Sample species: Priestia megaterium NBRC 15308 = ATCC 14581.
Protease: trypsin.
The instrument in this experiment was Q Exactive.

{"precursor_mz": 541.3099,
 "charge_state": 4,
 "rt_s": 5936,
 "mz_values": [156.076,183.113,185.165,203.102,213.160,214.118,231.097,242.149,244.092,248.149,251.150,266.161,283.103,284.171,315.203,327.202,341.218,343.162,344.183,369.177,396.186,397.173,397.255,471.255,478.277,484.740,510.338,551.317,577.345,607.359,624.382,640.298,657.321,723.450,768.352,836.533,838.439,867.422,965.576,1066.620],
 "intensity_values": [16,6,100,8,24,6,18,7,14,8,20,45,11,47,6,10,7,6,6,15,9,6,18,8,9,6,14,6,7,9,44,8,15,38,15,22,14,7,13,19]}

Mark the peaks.
185.165 a2 | 203.102 int TE-CO | 213.160 b2 | 214.118 int VN | 231.097 int TE | 242.149 int LQ | 244.092 int DQ | 251.150 int LH | 266.161 y2-H2O | 284.171 y2 | 327.202 int LVN | 341.218 b3 | 343.162 int DQV | 344.183 int TEL | 397.255 y3 | 471.255 int KDQV | 478.277 int NLLH | 510.338 y4 | 607.359 y5-NH3 | 624.382 y5 | 723.450 y6 | 836.533 y7 | 965.576 y8 | 1066.620 y9

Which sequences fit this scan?
VLQGDIKDQVTELVNLLHK (confidence 0.99)

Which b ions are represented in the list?
b2 and b3.

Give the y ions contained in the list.
y2, y3, y4, y5, y6, y7, y8 and y9.